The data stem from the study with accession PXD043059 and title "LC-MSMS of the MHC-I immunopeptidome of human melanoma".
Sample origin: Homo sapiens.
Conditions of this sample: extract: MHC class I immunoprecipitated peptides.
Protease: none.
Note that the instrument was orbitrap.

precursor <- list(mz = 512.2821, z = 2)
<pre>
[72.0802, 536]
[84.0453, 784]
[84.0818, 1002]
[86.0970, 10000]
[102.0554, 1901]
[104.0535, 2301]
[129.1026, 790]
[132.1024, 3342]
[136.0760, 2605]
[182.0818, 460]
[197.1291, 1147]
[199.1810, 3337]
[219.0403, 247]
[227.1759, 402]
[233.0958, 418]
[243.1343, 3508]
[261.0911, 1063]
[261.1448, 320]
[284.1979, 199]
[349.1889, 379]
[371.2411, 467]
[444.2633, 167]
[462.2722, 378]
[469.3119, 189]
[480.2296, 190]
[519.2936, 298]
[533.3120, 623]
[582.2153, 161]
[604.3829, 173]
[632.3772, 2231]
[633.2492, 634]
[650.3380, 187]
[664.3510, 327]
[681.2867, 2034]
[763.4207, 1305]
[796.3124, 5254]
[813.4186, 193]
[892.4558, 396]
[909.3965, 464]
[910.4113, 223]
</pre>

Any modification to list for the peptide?
Nope.

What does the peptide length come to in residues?
Its length is 9 residues.

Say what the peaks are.
- y1+, 132.1024
- y2+, 261.1448
- b3+, 349.1889
- b4+, 462.2722
- b5+, 533.3120
- b6+, 632.3772
- b7+, 763.4207
- b8+, 892.4558
- y2-H2O+, 243.1343
- b4-H2O+, 444.2633
- a6+, 604.3829
- ME-CO internal, 233.0958
- ME internal, 261.0911
- IAV internal, 284.1979
- immonium V, 72.0802
- immonium E-H2O, 84.0453
- immonium K-NH3, 84.0818
- immonium L/I, 86.0970
- immonium E, 102.0554
- immonium M, 104.0535
- immonium Y, 136.0760

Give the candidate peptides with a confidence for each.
{"YGKIAVMEL": "99%"}

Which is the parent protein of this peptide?
DNA damage-binding protein 1 (DDB1, Q16531), residues 58 to 66.

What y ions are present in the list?
y1 and y2.

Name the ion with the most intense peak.
m/z 86.0970 corresponds to immonium L/I, i.e. the immonium ion of leucine or isoleucine.

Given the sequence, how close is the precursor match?
The computed m/z is 512.2808; the error is therefore +2.5 ppm.